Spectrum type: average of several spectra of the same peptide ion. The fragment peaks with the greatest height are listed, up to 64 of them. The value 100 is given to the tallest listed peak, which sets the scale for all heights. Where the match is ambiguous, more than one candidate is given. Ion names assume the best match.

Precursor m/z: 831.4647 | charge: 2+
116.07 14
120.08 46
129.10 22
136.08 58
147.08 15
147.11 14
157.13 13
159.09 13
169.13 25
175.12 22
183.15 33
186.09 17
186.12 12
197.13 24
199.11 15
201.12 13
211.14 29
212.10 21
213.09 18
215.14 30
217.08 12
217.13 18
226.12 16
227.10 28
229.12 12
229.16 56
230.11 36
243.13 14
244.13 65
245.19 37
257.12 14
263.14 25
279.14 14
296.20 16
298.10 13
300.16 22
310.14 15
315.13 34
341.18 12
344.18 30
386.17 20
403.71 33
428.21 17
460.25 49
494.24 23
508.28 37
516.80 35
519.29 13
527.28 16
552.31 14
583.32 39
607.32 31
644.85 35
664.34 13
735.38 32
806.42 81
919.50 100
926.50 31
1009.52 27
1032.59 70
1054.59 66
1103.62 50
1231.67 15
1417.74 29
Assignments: 245.19 y2 | 257.12 int. AQG | 300.16 int. GEI | 315.13 int. QGE | 386.17 int. AQGE | 403.71 b9++ | 428.21 int. QGEI | 460.25 b10++ | 494.24 b5 | 516.80 b11++ | 552.31 b12++ | 607.32 b6 | 644.85 b14++ | 664.34 b7 | 735.38 b8 | 806.42 b9 | 919.50 b10 | 1032.59 b11 | 1103.62 b12 | 1417.74 b15
Suggested sequence: HDAGLLGAALLAQGEIL (0.99)
Mods: none
Monoisotopic mass: 1660.9148 Da
Explained intensity: 41%
Backbone bonds with an ion: 10 of 16
Order taken from the database: H1-L5, Q13-G14

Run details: Source species: Escherichia coli. MS/MS fragmentation: HCD.